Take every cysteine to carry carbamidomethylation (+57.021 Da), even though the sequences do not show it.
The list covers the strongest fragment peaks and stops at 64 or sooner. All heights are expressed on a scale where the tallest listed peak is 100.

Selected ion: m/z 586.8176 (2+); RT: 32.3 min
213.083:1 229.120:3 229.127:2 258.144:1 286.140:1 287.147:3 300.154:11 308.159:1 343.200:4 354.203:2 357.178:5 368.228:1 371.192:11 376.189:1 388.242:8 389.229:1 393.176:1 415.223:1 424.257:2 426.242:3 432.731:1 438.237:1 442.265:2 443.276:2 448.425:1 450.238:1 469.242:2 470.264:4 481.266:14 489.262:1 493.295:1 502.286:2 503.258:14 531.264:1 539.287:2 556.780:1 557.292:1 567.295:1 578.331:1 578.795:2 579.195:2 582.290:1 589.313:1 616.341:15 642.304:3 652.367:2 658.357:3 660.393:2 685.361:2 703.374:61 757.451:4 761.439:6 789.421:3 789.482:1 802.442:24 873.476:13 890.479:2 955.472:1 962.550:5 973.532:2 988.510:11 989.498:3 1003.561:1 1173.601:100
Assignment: ALDAVSLDVNR - high
Intensity explained: 47%
Bonds covered: 6 of 10
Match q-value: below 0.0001
Protein match: Phosphonates import ATP-binding protein PhnC (phnC, Q9AB70)
Residues: 21-31
Taxon: Caulobacter vibrioides
Fragment matches: 503.258 y4; 616.341 y5; 703.374 y6; 802.442 y7; 873.476 y8; 988.510 y9; 300.154 b3; 371.192 b4; 470.264 b5; 557.292 b6; 685.361 y6-H2O; 539.287 b6-H2O; 652.367 b7-H2O; 343.200 a4; 442.265 a5; 229.120 internal LD; 258.144 internal AVS; 286.140 internal DAV

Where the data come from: Sample from Caulobacter vibrioides NA1000. Protein cleavage by trypsin. Data were collected on timsTOF Pro.